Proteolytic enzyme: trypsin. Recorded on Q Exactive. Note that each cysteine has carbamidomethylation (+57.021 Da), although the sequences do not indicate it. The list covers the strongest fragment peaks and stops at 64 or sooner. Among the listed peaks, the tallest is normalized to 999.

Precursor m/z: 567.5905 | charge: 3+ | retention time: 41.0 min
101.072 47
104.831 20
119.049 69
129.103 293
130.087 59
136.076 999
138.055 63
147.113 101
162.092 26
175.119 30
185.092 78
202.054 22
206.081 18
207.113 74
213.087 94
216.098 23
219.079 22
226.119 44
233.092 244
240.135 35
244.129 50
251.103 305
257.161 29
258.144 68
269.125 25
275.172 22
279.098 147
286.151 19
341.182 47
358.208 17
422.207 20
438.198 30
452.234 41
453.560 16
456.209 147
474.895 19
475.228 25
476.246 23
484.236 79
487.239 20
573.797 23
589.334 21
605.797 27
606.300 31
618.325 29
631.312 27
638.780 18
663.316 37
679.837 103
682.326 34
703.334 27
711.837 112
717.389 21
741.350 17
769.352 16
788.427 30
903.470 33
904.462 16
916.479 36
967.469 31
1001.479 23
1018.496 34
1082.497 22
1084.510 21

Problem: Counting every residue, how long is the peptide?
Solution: The peptide has 13 residues.

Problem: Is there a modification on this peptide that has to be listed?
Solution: Yes. Modification entry: oxidation on M11.

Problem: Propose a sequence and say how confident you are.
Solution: YDPDKDERPYM[+15.9949]QK [confident]

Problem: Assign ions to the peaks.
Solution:
immonium Y	136.08
a2	251.10
y1-H2O	129.10
internal DPDK	456.21
b2	279.10
y11²⁺	711.84
y11-CH4SO²⁺	679.84
y1	147.11
internal DP	213.09
y7²⁺	484.24
internal DP-CO	185.09
y2-NH3	258.14
y1-NH3	130.09
internal DK	244.13
immonium Q	101.07
internal PDK	341.18
y10²⁺	663.32
y8-CH4SO	1018.50
y5	682.33
y7-CH4SO	903.47
y7	967.47
y9²⁺ 13C	606.30
y2-H2O	257.16
y5-CH4SO	618.33
y10-CH4SO²⁺	631.31
y9²⁺	605.80
y7-H2O²⁺	475.23
y9-CH4SO²⁺	573.80
y2	275.17
y8	1082.50
y3	422.21
internal ER	286.15
y11³⁺	474.90
y3-CH4SO	358.21
internal PDKDER	741.35
y12²⁺	769.35